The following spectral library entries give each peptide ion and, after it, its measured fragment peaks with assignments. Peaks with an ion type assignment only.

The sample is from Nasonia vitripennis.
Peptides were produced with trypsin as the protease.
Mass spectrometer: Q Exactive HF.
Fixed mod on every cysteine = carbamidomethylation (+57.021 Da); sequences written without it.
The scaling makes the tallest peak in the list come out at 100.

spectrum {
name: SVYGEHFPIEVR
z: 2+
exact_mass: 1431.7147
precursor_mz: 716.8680
1. 102.055 15.88 E immonium
2. 110.072 38.75 H immonium
3. 120.081 35.89 F immonium
4. 136.076 82.63 Y immonium
5. 159.113 67.86 a2
6. 175.119 32.89 y1
7. 187.108 36.01 b2
8. 274.187 57.99 y2
9. 350.133 19.32 internal YGE
10. 449.252 25.65 y7++
11. 613.367 100.00 y5
12. 645.295 17.15 a6
13. 673.294 24.93 b6
14. 760.436 59.15 y6
15. 792.362 12.44 a7
16. 820.361 24.51 b7
17. 897.491 36.76 y7
18. 1246.609 24.73 y10
}
Confidence: confident

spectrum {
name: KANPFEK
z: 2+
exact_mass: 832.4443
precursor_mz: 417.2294
1. 70.066 18.01 P immonium
2. 84.045 14.31 E-H2O immonium
3. 84.081 100.00 K-NH3 immonium
4. 87.056 5.00 N immonium
5. 101.108 7.60 a1
6. 102.055 14.72 E immonium
7. 120.081 10.92 F immonium
8. 129.102 83.59 y1-H2O
9. 130.086 27.10 y1-NH3
10. 147.113 31.57 y1
11. 183.113 10.24 b2-NH3
12. 200.138 5.32 b2
13. 258.145 8.31 y2-H2O
14. 276.155 7.59 y2
15. 297.155 9.24 b3-NH3
16. 314.183 5.88 b3
17. 374.168 9.31 internal PFE
18. 394.211 2.12 b4-NH3
19. 408.227 2.41 precursor-H2O++
20. 408.715 43.33 precursor-NH3++
21. 520.276 22.95 y4
22. 558.302 2.06 b5
23. 634.318 7.73 y5
24. 705.356 11.90 y6
}
Confidence: confident

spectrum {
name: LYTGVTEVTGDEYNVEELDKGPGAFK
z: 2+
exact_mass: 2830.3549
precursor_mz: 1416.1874
1. 249.157 8.30 a2
2. 258.143 9.12 internal TGV
3. 277.152 8.79 b2
4. 294.180 9.61 y2
5. 330.165 7.01 internal VTE
6. 417.211 7.17 b4-H2O
7. 421.205 9.34 internal YTGV
8. 435.221 7.60 b4
9. 506.295 15.06 a5
10. 516.281 7.79 b5-H2O
11. 519.292 28.74 y5
12. 534.292 17.43 b5
13. 576.312 60.98 y6
14. 617.326 11.55 b6-H2O
15. 635.336 9.73 b6
16. 704.407 64.07 y7
17. 736.381 7.96 a7
18. 746.369 25.93 b7-H2O
19. 764.378 27.05 b7
20. 819.432 36.40 y8
21. 845.436 16.28 b8-H2O
22. 863.452 20.13 b8
23. 932.517 25.66 y9
24. 946.479 13.88 b9-H2O
25. 964.490 9.77 b9
26. 1061.560 26.96 y10
27. 1136.538 7.07 b11
28. 1149.543 24.92 y21++
29. 1190.599 33.69 y11
30. 1227.581 9.64 y23++
31. 1269.602 9.41 b24++
32. 1278.112 19.23 y24++
33. 1289.669 18.34 y12
34. 1403.716 31.06 y13
35. 1407.186 25.99 precursor-H2O++
36. 1407.666 32.03 precursor-NH3++
37. 1566.776 29.01 y14
38. 1695.825 39.40 y15
39. 1810.857 18.77 y16
40. 1867.870 70.85 y17
41. 1950.887 10.19 y18-H2O
42. 1968.922 100.00 y18
43. 2067.984 36.69 y19
44. 2197.013 18.30 y20
45. 2298.061 42.21 y21
}
Confidence: confident

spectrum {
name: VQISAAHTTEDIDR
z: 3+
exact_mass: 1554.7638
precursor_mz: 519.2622
1. 110.071 100.00 H immonium
2. 175.119 71.47 y1
3. 200.139 17.73 a2
4. 211.107 29.81 b2-NH3
5. 228.134 71.71 b2
6. 230.113 14.75 internal SAA
7. 403.233 25.30 y3
8. 484.724 20.17 y8-H2O++
9. 493.729 34.94 y8++
10. 529.248 17.44 y9++
11. 599.279 23.63 y11-H2O++
12. 608.282 48.22 y11++
13. 655.818 26.35 y12-H2O++
14. 664.825 75.67 y12++
15. 720.342 43.15 y13-NH3++
16. 748.346 37.18 y6
17. 849.392 61.81 y7
18. 986.455 25.87 y8
}
Confidence: confident

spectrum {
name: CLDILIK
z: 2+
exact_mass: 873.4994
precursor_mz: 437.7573
1. 84.081 19.74 K-NH3 immonium
2. 86.097 100.00 L/I immonium
3. 129.102 30.32 y1-H2O
4. 130.086 17.58 y1-NH3
5. 133.043 22.53 a1
6. 147.112 39.60 y1
7. 199.180 5.52 internal IL-CO
8. 201.123 14.76 internal LD-CO
9. 227.174 4.40 internal IL
10. 229.118 7.61 internal LD
11. 242.185 3.11 y2-H2O
12. 246.126 50.68 a2
13. 260.196 17.32 y2
14. 274.121 7.46 b2
15. 342.201 17.70 internal LDI
16. 373.279 9.72 y3
17. 389.146 12.51 b3
18. 428.751 6.39 precursor-H2O++
19. 429.248 3.42 precursor-NH3++
20. 455.283 4.91 internal LDIL
21. 486.365 4.14 y4
22. 502.230 8.60 b4
23. 601.389 21.11 y5
24. 714.468 4.79 y6
}
Confidence: confident